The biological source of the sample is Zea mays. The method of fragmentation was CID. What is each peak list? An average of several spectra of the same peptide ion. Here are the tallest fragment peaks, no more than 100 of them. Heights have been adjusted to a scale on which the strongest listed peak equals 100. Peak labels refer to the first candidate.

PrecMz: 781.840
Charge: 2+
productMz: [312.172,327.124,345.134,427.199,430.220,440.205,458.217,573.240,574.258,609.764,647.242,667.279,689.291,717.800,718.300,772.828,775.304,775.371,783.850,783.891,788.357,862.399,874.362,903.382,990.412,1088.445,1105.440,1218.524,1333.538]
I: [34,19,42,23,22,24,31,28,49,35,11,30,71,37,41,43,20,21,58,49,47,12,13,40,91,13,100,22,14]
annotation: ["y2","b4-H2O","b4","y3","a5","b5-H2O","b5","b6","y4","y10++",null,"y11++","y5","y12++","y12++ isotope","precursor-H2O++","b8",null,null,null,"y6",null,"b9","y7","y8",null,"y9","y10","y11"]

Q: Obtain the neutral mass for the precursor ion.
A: 1561.665 Da [(m/z − 1.00728) × 2].

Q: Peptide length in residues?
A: The peptide has 14 residues.

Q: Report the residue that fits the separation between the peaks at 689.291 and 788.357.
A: A residue mass of 99.068, that of valine (V), matches the observed gap of 99.066.

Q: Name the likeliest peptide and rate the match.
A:
* GATDLDSDVDFDHR | firm

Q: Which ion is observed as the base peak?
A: mz=1105.440; ion=y9; description=the last 9 residues (DSDVDFDHR), charge 1+

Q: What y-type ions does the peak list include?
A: y2, y3, y4, y5, y6, y7, y8, y9, y10, y11 and y12.

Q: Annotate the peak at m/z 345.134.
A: The m/z 345.134 peak is b4, meaning the first 4 residues (GATD), charge 1+.

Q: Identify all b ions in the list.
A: b4, b5, b6, b8 and b9.